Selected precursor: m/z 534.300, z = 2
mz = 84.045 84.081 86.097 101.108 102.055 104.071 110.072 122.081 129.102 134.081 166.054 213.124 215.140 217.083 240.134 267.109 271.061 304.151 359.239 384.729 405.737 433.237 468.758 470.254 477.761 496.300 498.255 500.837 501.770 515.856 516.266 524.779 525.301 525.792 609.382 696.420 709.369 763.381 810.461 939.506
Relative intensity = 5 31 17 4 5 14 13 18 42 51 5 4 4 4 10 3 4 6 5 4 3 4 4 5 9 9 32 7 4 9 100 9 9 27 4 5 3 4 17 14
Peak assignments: immonium E-H2O 84.045, immonium K-NH3 84.081, immonium L/I 86.097, a1 101.108, immonium E 102.055, immonium H 110.072, b2-H2O 240.134, y3 359.239, y7²⁺ 405.737, b7²⁺ 433.237, b8²⁺ 468.758, y8²⁺ 470.254, y4 496.300, precursor-H2O²⁺ 525.301, precursor-NH3²⁺ 525.792, y5 609.382, y6 696.420, b6 709.369, y7 810.461, y8 939.506
Possible sequences:
- KENSLHRAL | 99%
Modified residues: none
Formula: C45H78N16O14
Backbone bonds with an ion: 8 of 8
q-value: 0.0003
From protein: WD40 repeat-containing protein SMU1 (SMU1, Q2TAY7)
Location: 19-27
Taxon: Homo sapiens
Neutral mass: 1066.585 Da
Residues the ladder does not order: none

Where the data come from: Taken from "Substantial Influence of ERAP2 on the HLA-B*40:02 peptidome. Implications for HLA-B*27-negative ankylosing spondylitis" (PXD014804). organism=Homo sapiens. HLA class I peptides immunopurified from 1x10^9 cells with W6/32 antibody, eluted with 1% TFA, 5 kDa filtered; Reprosil C18-Aqua capillary column, 180 min 7-40% acetonitrile gradient, Q Exactive Plus data-dependent MS/MS. Sample details: strain: HMy2.C1R transfected with HLA-B*40:02; material: B lymphoblastoid cells; extract: HLA class I-bound peptides (W6/32 immunoaffinity, acid elution). There was no protease digestion in this experiment. Ion dissociation was performed by HCD.